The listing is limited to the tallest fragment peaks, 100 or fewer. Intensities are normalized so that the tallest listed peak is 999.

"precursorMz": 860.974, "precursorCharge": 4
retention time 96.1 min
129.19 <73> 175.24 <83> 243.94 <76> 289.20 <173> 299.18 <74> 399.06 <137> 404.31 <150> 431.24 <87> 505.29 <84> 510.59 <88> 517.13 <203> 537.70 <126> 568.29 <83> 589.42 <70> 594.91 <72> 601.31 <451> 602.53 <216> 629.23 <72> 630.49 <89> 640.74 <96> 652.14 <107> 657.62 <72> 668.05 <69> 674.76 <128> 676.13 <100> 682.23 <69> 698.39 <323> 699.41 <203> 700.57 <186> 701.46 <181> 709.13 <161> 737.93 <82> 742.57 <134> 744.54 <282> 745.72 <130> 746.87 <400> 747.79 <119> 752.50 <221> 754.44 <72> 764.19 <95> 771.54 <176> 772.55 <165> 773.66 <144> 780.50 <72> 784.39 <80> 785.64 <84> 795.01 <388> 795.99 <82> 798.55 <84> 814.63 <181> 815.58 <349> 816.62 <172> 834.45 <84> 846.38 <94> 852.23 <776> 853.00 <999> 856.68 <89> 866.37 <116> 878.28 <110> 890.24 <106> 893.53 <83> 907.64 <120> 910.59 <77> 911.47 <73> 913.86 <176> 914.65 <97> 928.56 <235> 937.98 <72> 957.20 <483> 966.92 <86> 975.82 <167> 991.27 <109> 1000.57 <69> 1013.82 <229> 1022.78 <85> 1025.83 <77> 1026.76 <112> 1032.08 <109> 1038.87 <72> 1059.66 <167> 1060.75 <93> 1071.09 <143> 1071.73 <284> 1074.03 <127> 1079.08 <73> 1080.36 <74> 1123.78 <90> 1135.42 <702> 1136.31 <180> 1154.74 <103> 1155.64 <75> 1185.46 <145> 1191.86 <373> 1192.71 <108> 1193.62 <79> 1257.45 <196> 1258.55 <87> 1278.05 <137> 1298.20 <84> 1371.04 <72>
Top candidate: RVESLLPITNPTVHQQVLDQIMLANLLDNR (99%)
Modifications: none; Chemical formula: C150H254N44O46S; Calculated mass: 3439.8610 Da; Explained intensity: 36%; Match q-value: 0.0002; Protein match: Polyphosphate kinase (ppk, A0A1S1P539); Position in protein: 702-731; Neutral mass: 3439.867 Da; Residues the ladder does not order: R1-L6, P7-T9, P11-Q16, L18-D19
Peak assignments: a1 (129.19), y1 (175.24), y2 (289.20), y3 (404.31), b9++ (505.29), y4 (517.13), b5-NH3 (568.29), y5 (630.49), b6 (698.39), y6 (744.54), y6 13C (745.72), b21+++ (795.01), y14++ (814.63), y7 (815.58), y7 13C (816.62), prec-H2O++++ (856.68), b16++ (907.64), y8-H2O (910.59), y8 (928.56), b25+++ (937.98), b17++ (957.20), b26+++ (975.82), y9 (1059.66), b19++ (1071.09), b10 (1123.78), b20++ (1135.42), y10-H2O (1154.74), b21++ (1191.86), b22++ (1257.45)

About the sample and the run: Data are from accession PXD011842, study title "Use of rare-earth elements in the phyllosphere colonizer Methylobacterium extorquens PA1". Origin (species): Methylorubrum extorquens PA1. The digesting enzyme was trypsin. For these measurements the instrument was Orbitrap Fusion and fragmentation was done by HCD. Fragment tolerance: 0.5 m/z.